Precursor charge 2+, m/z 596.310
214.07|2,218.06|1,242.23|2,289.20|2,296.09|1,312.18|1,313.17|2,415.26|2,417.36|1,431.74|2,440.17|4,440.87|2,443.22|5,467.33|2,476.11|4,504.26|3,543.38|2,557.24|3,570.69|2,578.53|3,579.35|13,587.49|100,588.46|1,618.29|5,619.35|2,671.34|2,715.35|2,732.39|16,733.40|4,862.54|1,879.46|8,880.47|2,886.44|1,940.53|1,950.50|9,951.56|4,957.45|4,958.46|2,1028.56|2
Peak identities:
289.20 → y3 +AAK
504.26 → y5 +SQ
618.29 → y6 +N
732.39 → y7 +N
879.46 → y8 +F
440.17 → y8^2+
950.50 → y9 +A
242.23 → b2 +QL
313.17 → b3 +A
443.22 → b4-NH3
557.24 → b5-NH3
671.34 → b6-NH3
957.45 → b9-NH3
1028.56 → b10-NH3
587.49 → precursor-H2O^2+
619.35 → y6 isotope
733.40 → y7 isotope
880.47 → y8 isotope
951.56 → y9 isotope
958.46 → b9-NH3 isotope
Putative peptide: QLAFNNSQAAK (confidence 99%)
Modified residues: none; Calculated monoisotopic mass: 1190.6044 Da; Intensity explained: 80%; Bond coverage: 6 of 10; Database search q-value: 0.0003; From protein: Flagellin (HNR31_001396, A0A7W0BXJ9)

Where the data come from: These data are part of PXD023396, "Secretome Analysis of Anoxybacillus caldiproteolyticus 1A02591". In terms of species, the sample is from Thermaerobacillus caldiproteolyticus. Secreted proteases of a thermophilic deep-sea hydrothermal vent bacterium were surveyed to understand its role in organic nitrogen degradation. The strain was grown in casein medium and the culture supernatant proteome was analysed in a single run. Experimental condition: strain: 1A02591; material: culture supernatant (secretome); medium: casein medium (0.3% casein, 0.2% yeast extract, artificial seawater, pH 7.5); time: 12 h growth at 55°C; extract: TCA/acetone precipitated proteins, trypsin digest; genome: JAEILW000000000. The proteins were cleaved with trypsin. Instrument: LTQ Orbitrap Elite (fragmentation by CID). The fragment scans are low resolution (about ±0.5 m/z).